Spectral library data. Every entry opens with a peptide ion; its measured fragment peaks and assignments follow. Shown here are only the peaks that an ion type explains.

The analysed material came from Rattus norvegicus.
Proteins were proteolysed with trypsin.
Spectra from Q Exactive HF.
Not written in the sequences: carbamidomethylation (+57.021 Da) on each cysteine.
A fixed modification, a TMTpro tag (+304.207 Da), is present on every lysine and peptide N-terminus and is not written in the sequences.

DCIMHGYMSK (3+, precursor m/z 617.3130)
(110.071 100.0) immonium H
(136.076 3.2) immonium Y
(167.093 2.7) internal-HG-CO
(195.088 11.3) internal-HG
(241.112 2.4) internal-MH-CO
(269.107 3.0) internal-MH
(305.214 8.0) whole tag
(326.128 2.7) internal-MHG
(358.151 4.3) internal-HGY
(420.241 11.8) b1
(451.320 25.5) y1
(538.352 31.1) y2
(552.277 5.1) a2
(580.271 39.8) b2
(665.361 20.5) a3
(669.392 32.0) y3
(693.356 62.1) b3
(796.401 11.3) a4
(824.396 85.1) b4
(832.454 18.7) y4
(889.477 50.3) y5
(933.460 13.6) a5
(961.455 26.0) b5
(990.481 3.5) a6
(1018.476 49.7) b6
(1026.536 26.8) y6
(1153.545 16.7) a7
(1157.576 3.8) y7
(1181.540 15.8) b7
(1312.579 4.7) b8
(1849.923 9.7) p
Conf.: very strong

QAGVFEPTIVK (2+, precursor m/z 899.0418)
(120.081 2.4) immonium F
(277.118 1.7) internal-FE
(305.214 8.3) whole tag
(312.192 1.6) internal-PTI
(405.278 6.2) a1
(411.260 1.8) internal-PTIV
(433.273 28.4) b1
(451.320 37.8) y1
(476.315 2.9) a2
(504.310 13.2) b2
(550.388 23.8) y2
(561.331 18.0) b3
(632.406 14.2) a4
(660.400 32.2) b4
(663.472 10.4) y3
(764.521 3.9) y4
(779.473 3.7) a5
(807.468 24.6) b5
(843.562 2.8) y5-H2O
(861.573 67.8) y5
(890.036 5.4) p-H2O^2
(908.516 8.8) a6
(919.484 1.6) b6-NH3
(936.511 60.2) b6
(972.606 5.0) y6-H2O
(990.616 10.9) y6
(1033.566 2.8) b7
(1116.601 4.2) b8-H2O
(1134.612 11.6) b8
(1137.684 17.2) y7
(1219.700 3.4) a9
(1229.685 4.9) b9-H2O
(1236.750 2.4) y8
(1247.696 11.7) b9
(1293.776 7.0) y9
(1346.765 12.9) b10
(1364.811 9.7) y10
(1797.075 100.0) p
Conf.: very strong

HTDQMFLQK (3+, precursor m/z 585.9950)
(110.071 16.5) immonium H
(120.081 14.6) immonium F
(221.640 3.2) b1^2
(244.093 1.4) internal-DQ
(305.215 8.0) whole tag
(384.702 6.5) b4-H2O^2
(414.279 2.9) a1
(442.274 9.9) b1
(450.222 1.4) b5-H2O^2
(451.320 35.6) y1
(543.321 5.1) b2
(561.371 3.3) y2-H2O
(562.352 17.2) y2-NH3
(579.379 26.0) y2
(640.337 5.4) b3-H2O
(658.348 43.5) b3
(692.464 18.7) y3
(758.412 21.1) a4
(769.377 2.2) b4-NH3
(786.407 100.0) b4
(839.532 8.1) y4
(889.453 10.7) a5
(900.421 2.5) b5-NH3
(917.447 27.3) b5
(970.572 1.7) y5
(1036.521 5.8) a6
(1064.516 6.1) b6
Conf.: very strong

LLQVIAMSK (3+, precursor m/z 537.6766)
(157.133 1.4) internal-IA-CO
(185.128 1.9) internal-IA
(185.165 2.4) internal-VI-CO
(213.160 1.6) internal-VI
(242.150 2.6) internal-LQ
(305.214 7.2) whole tag
(390.304 3.9) a1
(418.298 23.6) b1
(451.320 32.6) y1
(531.382 32.3) b2
(631.447 4.4) a3
(651.385 1.7) y3-H2O
(659.441 100.0) b3
(669.392 24.0) y3
(722.420 2.0) y4-H2O
(730.515 5.8) a4
(740.430 25.4) y4
(758.509 74.7) b4
(853.513 4.3) y5
(871.593 7.0) b5
(942.630 4.1) b6
Conf.: very strong